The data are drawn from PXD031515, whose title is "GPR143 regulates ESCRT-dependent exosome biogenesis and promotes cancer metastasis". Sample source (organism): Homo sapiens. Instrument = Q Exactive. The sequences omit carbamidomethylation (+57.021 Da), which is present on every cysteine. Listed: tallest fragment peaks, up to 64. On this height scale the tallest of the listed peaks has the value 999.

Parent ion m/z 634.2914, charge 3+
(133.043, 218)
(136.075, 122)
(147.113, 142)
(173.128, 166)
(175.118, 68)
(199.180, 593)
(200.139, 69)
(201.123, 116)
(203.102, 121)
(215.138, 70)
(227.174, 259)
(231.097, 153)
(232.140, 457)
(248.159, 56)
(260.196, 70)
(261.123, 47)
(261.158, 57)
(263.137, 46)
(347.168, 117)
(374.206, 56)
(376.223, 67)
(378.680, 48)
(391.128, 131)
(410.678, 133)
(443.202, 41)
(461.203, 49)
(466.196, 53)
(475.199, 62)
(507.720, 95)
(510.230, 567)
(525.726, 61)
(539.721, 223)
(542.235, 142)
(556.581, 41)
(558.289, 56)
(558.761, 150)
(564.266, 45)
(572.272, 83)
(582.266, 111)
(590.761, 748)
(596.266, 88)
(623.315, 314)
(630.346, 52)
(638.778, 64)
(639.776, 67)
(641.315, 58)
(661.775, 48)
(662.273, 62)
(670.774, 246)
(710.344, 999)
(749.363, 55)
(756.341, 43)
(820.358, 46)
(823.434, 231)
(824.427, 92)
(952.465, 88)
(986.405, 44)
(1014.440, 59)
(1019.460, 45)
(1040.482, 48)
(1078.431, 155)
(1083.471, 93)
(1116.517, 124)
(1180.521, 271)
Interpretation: AKKDDM[Oxidation]DEEISIYDGR
Posterior probability: 0.99
Modifications: oxidation on M6; Formula: C78H125N21O32S; Monoisotopic mass: 1899.8520 Da; Precursor error: +0.2 ppm; Intensity explained: 48%; Bond coverage: 11 of 15; Stretches of unproven order: A1-K2, K3-D5, M6-D7
Peak assignments: 175.118 -> y1 +R; 232.140 -> y2 +G; 347.168 -> y3 +D; 510.230 -> y4 +Y; 623.315 -> y5 +I; 710.344 -> y6 +S; 823.434 -> y7 +I; 952.465 -> y8 +E; 200.139 -> b2 +AK; 558.289 -> b5 +KDD; 820.358 -> b7 +M[Oxidation]D; 410.678 -> b7++; 475.199 -> b8++ +E; 1078.431 -> b9 +E; 539.721 -> b9++; 596.266 -> b10++ +I; 639.776 -> b11++ +S; 641.315 -> b6-CH4SO; 756.341 -> b7-CH4SO; 466.196 -> b8-H2O++; 1014.440 -> b9-CH4SO; 173.128 -> int(IS-CO); 201.123 -> int(IS); 136.075 -> Imm-Y; 824.427 -> y7 13C